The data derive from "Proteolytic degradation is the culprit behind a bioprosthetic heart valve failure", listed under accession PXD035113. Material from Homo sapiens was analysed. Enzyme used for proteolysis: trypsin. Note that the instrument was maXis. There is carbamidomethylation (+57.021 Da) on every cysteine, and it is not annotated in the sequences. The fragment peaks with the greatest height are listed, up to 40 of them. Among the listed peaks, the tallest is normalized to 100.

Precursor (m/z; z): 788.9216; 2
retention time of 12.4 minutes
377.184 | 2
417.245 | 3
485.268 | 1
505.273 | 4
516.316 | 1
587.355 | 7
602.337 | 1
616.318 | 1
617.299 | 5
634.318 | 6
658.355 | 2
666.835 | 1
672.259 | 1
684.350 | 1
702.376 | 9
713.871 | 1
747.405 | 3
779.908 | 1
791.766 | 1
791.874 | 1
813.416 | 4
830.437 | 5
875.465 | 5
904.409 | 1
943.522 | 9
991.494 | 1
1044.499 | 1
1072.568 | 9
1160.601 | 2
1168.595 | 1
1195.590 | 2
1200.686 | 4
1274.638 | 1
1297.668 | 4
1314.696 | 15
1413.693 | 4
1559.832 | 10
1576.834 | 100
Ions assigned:
377.18,b3
417.25,y4
505.27,b4
516.32,y5
587.36,y6
616.32,b5-18
617.30,b5-17
634.32,b5
702.38,y7
747.41,b6
779.91,precursor-18(2+)
813.42,y8-17
830.44,y8
875.47,b7
943.52,y9
1044.50,b9-17
1072.57,y10
1160.60,b10
1274.64,b11
1297.67,y12-17
1314.70,y12
1413.69,b13-17
1576.83,precursor
Assignment: YVNKEIQN(+0.98)AVNGVK
Certainty: 99%
Mods: deamidation on N8
Elemental formula: C69H113N19O23
Theoretical neutral mass: 1575.8257 Da
Error: +1.9 ppm
Backbone bonds with an ion: 10 of 13
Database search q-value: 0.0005
Protein's organism: Homo sapiens
Residues whose order the peaks leave open: Y1-V2, G12-K14